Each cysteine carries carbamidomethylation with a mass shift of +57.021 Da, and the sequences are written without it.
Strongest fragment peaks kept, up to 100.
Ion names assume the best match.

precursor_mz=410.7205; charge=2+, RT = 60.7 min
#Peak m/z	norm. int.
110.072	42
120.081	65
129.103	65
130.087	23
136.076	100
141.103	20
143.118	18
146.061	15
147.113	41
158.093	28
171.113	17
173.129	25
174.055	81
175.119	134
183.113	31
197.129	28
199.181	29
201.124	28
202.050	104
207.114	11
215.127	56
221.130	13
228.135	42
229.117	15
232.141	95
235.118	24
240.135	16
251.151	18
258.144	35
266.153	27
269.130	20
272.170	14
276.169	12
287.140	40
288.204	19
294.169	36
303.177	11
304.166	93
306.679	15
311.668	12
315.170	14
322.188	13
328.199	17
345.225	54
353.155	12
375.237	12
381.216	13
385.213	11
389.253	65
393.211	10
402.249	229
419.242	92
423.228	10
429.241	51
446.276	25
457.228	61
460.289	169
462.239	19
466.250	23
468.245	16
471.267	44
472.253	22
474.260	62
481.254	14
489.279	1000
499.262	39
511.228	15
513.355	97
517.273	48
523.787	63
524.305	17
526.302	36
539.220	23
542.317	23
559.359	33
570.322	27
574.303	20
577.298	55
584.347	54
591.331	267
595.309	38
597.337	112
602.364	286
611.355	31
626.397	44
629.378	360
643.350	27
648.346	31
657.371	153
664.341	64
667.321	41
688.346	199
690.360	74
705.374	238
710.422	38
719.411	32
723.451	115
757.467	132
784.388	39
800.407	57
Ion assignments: 175.119 (y1 +R), 288.204 (y2 +L), 345.225 (y3 +G), 402.249 (y4 +G), 489.279 (y5 +S), 602.364 (y6 +L), 158.093 (y1-17), 328.199 (y3-17), 471.267 (y5-18), 472.253 (y5-17), 584.347 (y6-18), 304.166 (a3), 228.135 (int(GGL)), 240.135 (int(LSG-18)), 258.144 (int(LSG)), 315.170 (int(LSGG))
Sequence: M[+15.9949]ALSGGLR 99%
Theoretical neutral mass: 819.4273 Da | Share of listed intensity explained: 32% | From protein: Palmitoyltransferase ZDHHC15 (ZDHHC15, Q96MV8) | Residues the ladder does not order: M1-A2

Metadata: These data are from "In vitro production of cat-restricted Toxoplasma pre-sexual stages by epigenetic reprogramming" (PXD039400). The study covers Homo sapiens and Toxoplasma gondii RH. Protease for the digest: trypsin. For these measurements the instrument was Q Exactive HF.